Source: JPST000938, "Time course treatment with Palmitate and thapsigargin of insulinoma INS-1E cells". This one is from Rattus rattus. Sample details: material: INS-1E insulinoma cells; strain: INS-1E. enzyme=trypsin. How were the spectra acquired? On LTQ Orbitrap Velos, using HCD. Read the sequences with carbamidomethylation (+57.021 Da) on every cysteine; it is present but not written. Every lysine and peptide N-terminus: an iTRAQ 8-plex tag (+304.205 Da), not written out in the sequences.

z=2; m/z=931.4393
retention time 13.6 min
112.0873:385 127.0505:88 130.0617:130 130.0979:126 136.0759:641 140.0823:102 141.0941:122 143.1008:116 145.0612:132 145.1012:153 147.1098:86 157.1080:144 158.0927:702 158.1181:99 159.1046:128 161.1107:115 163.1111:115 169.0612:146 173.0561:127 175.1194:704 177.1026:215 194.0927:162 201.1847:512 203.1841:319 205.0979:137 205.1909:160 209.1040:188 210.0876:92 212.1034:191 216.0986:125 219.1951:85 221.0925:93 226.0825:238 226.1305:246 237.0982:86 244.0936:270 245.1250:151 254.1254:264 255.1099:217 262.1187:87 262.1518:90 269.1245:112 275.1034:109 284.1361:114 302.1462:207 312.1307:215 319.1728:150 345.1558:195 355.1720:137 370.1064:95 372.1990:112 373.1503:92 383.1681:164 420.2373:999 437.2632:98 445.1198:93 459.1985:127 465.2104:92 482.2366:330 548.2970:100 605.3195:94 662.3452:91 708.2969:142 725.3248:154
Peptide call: DQGGFGDRNEYGSR [99%]
Modified residues: only the fixed ones; Formula: C70[13C]7H116N25[15N]O28; Precursor error: -0.9 ppm; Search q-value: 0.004; Protein: Far upstream element-binding protein 2 (Khsrp, Q99PF5); Protein positions: 308-321; Order not shown by the fragments: F5-R8, N9-E10
Peak assignments: 112.0873 Imm-R-17, 136.0759 Imm-Y, 157.1080 y1-18, 158.0927 y1-17, 175.1194 y1, 245.1250 y2-17, 262.1187 internal GGF, 262.1518 y2, 302.1462 y3-17, 319.1728 y3, 420.2373 b1, 465.2104 y4-17, 482.2366 y4, 548.2970 b2, 605.3195 b3, 662.3452 b4, 708.2969 y6-17, 725.3248 y6